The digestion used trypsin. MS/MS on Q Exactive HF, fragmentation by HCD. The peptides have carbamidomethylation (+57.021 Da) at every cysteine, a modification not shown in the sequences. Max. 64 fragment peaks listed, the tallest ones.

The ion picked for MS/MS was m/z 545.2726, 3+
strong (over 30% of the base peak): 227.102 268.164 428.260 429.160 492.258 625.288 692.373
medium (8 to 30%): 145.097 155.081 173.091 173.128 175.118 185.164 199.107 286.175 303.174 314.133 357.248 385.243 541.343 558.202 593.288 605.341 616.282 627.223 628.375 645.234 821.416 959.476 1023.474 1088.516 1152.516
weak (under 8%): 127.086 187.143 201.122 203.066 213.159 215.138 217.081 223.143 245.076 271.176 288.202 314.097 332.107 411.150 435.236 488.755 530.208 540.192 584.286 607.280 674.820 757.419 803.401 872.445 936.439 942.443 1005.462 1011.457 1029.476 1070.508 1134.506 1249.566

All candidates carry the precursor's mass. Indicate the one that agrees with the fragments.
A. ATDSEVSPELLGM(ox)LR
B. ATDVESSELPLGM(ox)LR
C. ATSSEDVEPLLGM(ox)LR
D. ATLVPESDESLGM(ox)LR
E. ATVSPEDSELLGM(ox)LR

The answer is D. Tally of matched b and y ions: 8 for A, 8 for B, 8 for C, 19 for D and 8 for E.

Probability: 99%
Peak annotations: y(1) = 175.12 | y(2) = 288.20 | y(3) = 435.24 | y(4) = 492.26 | y(5) = 605.34 | y(5)^2 = 303.17 | y(6) = 692.37 | y(7) = 821.42 | y(8) = 936.44 | y(9) = 1023.47 | y(10) = 1152.52 | y(11) = 1249.57 | y(11)^2 = 625.29 | y(12)^2 = 674.82 | b(2) = 173.09 | b(3) = 286.18 | b(4) = 385.24 | b(9) = 942.44 | b(10) = 1029.48 | y(2)-NH3 = 271.18 | y(4)-CH4SO = 428.26 | y(5)-CH4SO = 541.34 | y(6)-CH4SO = 628.38 | y(7)-CH4SO = 757.42 | y(7)-H2O = 803.40 | y(8)-CH4SO = 872.45 | y(9)-CH4SO = 959.48 | y(9)-H2O = 1005.46 | y(10)-CH4SO = 1088.52 | y(10)-H2O = 1134.51 | y(11)-CH4SO^2 = 593.29 | y(11)-H2O^2 = 616.28 | b(2)-H2O = 155.08 | b(3)-H2O = 268.16 | b(10)-H2O = 1011.46 | a(2) = 145.10 | a(4) = 357.25 | int. SL-CO = 173.13 | int. LV-CO = 185.16 | int. TL-CO = 187.14 | int. PE-CO = 199.11 | int. SL = 201.12 | int. SD = 203.07 | int. LV = 213.16 | int. TL = 215.14 | int. ES = 217.08 | int. PE = 227.10 | int. DE = 245.08 | int. ESD-H2O = 314.10 | int. PES = 314.13 | int. ESD = 332.11 | int. PESD = 429.16 | int. PESDE = 558.20 | int. PESDES = 645.23